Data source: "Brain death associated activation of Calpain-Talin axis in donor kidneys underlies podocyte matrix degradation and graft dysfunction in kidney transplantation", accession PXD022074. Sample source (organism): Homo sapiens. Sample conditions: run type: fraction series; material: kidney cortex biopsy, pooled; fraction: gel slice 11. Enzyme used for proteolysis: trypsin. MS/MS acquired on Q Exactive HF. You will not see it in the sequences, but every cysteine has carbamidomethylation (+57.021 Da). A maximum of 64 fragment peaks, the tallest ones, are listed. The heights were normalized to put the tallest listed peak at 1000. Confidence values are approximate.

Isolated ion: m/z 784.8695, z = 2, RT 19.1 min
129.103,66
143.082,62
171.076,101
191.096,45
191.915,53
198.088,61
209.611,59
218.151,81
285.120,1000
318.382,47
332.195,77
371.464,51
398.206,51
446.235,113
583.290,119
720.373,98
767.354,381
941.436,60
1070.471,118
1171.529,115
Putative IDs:
* (+26)-SGNLTEDDKHNNAK 0.85
Theoretical neutral mass: 1567.7227 Da
Mass error: +1.1 ppm
Intensity explained: 71%
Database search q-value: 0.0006
Observed mass: 1567.724 Da
Annotated peaks: {"y1-H2O+": 129.103, "a2+": 143.082, "b2+": 171.076, "y2+": 218.151, "b3+": 285.120, "y3+": 332.195, "b4+": 398.206, "y4+": 446.235, "y5+": 583.290, "y8+": 941.436, "y9+": 1070.471, "y10+": 1171.529}